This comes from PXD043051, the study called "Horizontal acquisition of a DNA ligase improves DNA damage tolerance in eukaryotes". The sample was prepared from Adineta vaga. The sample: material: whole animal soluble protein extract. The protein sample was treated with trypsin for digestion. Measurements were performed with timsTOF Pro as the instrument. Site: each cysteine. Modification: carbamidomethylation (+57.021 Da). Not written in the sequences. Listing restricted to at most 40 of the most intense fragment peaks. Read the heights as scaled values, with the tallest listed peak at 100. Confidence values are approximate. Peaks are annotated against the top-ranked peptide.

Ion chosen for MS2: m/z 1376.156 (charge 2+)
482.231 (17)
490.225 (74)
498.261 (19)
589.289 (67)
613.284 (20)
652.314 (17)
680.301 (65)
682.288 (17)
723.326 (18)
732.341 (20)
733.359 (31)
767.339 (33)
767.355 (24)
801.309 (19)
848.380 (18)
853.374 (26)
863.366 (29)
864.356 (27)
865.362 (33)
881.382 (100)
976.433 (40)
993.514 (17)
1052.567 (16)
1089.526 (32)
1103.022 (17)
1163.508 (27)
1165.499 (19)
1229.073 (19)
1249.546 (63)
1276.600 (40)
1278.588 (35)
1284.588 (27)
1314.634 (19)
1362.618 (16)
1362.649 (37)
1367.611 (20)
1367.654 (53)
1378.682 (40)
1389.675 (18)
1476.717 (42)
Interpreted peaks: 490.225 y4, 589.289 y5, 733.359 y7, 848.380 y8, 976.433 y9, 1089.526 y10, 1249.546 y11, 1362.618 y12, 680.301 b6, 767.339 b7, 881.382 b8, 1163.508 b11, 1276.600 b12, 1389.675 b13, 863.366 b8-H2O, 864.356 b8-NH3, 652.314 a6, 1367.654 parent-NH3 2+
Candidate peptides: {"LANSYMSNPNAIILCIQDGSVDAER": "99%"}
Chemical formula: C115H187N33O41S2
Monoisotopic mass: 2750.3004 Da
Explained intensity: 59%